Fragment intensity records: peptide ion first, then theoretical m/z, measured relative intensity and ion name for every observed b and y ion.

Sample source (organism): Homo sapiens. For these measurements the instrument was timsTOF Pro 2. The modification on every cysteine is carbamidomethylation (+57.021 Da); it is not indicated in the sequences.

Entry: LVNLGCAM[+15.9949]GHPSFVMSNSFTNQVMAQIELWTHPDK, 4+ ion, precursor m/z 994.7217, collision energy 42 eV
- (1540.708,4) = b28++
- (1468.725,4) = y12
- (1454.194,52) = y25++
- (1362.151,27) = y23++
- (1337.685,24) = y11
- (1254.577,38) = b23++
- (1173.563,41) = y20++
- (1141.014,36) = b21++
- (1138.589,4) = y9
- (1130.047,30) = y19++
- (1083.992,47) = b20++
- (1073.025,36) = y18++
- (1069.492,20) = b10
- (1033.468,30) = b19++
- (1029.509,57) = y17++
- (1025.505,5) = y8
- (959.934,63) = b18++
- (905.451,48) = y15++
- (896.462,32) = y7
- (859.397,18) = b16++
- (815.881,57) = b15++
- (783.378,49) = y6
- (750.360,61) = b14++
- (657.339,33) = b6
- (597.299,36) = y5
- (497.308,27) = b5
- (496.251,22) = y4
- (440.287,54) = b4
- (359.193,100) = y3
- (327.203,51) = b3

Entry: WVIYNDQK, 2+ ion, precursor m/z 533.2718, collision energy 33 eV
- (879.457,14) = y7
- (780.389,100) = y6
- (667.305,30) = y5
- (504.241,52) = y4
- (390.198,85) = y3
- (286.155,15) = b2
- (275.171,27) = y2

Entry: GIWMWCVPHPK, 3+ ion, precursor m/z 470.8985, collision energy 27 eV
- (1054.496,44) = y8
- (923.456,40) = y7
- (737.376,100) = y6
- (674.312,66) = b5
- (620.791,65) = y9++
- (478.277,75) = y4
- (462.231,89) = y7++
- (381.224,47) = y3
- (357.192,66) = b3

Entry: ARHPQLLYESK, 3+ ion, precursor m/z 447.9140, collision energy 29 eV
- (1108.590,50) = b9
- (816.484,42) = b7
- (752.419,13) = y6
- (703.400,26) = b6
- (639.335,56) = y5
- (598.315,45) = b10++
- (590.316,43) = b5
- (554.799,74) = b9++
- (526.251,49) = y4
- (490.277,46) = b8++
- (489.269,57) = y8++
- (408.746,54) = b7++
- (365.204,100) = b3
- (363.187,11) = y3
- (352.204,55) = b6++
- (295.662,72) = b5++
- (228.146,48) = b2

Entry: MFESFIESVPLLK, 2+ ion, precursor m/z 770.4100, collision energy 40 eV
- (1261.704,9) = y11
- (1132.661,22) = y10
- (1070.486,19) = b9
- (1045.629,14) = y9
- (971.418,14) = b8
- (898.561,22) = y8
- (884.386,18) = b7
- (785.477,100) = y7
- (755.343,13) = b6
- (656.434,46) = y6
- (642.259,5) = b5
- (569.402,29) = y5
- (495.191,25) = b4
- (470.334,99) = y4
- (408.159,11) = b3
- (373.281,27) = y3
- (279.116,26) = b2
- (260.197,20) = y2

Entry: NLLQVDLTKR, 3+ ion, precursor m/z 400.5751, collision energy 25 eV
- (859.500,37) = y7
- (731.441,83) = y6
- (632.373,69) = y5
- (517.346,74) = y4
- (486.795,64) = y8++
- (404.262,59) = y3
- (316.690,100) = y5++

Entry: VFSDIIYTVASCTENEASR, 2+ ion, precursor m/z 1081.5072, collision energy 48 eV
- (1600.727,27) = y14
- (1487.643,29) = y13
- (1324.580,63) = y12
- (1223.532,26) = y11
- (1196.620,38) = b11
- (1124.464,50) = y10
- (1109.588,7) = b10
- (1053.427,71) = y9
- (1038.551,9) = b9
- (966.395,53) = y8
- (939.482,33) = b8
- (838.435,43) = b7
- (806.364,44) = y7
- (675.371,55) = b6
- (576.274,41) = y5
- (562.287,41) = b5
- (449.203,100) = b4
- (333.188,79) = y3

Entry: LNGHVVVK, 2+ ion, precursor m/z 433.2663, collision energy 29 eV
- (752.441,100) = y7
- (719.420,32) = b7
- (638.398,65) = y6
- (620.352,37) = b6
- (581.377,28) = y5
- (521.283,30) = b5
- (444.318,60) = y4
- (422.215,63) = b4
- (345.250,87) = y3
- (285.156,26) = b3
- (246.181,61) = y2

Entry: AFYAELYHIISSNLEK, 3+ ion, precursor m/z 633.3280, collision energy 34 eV
- (1679.864,3) = y14
- (1445.763,3) = y12
- (1316.721,4) = y11
- (1203.637,7) = y10
- (1040.573,21) = y9
- (995.462,5) = b8
- (913.970,5) = y15++
- (903.515,30) = y8
- (858.403,6) = b7
- (840.436,100) = y14++
- (790.430,26) = y7
- (758.904,6) = y13++
- (723.385,21) = y12++
- (698.351,6) = b12++
- (695.340,1) = b6
- (677.346,27) = y6
- (658.864,8) = y11++
- (602.322,17) = y10++
- (590.314,12) = y5
- (582.256,3) = b5
- (520.790,16) = y9++
- (503.282,8) = y4
- (453.213,6) = b4
- (389.239,8) = y3
- (382.176,7) = b3
- (276.155,5) = y2
- (219.113,5) = b2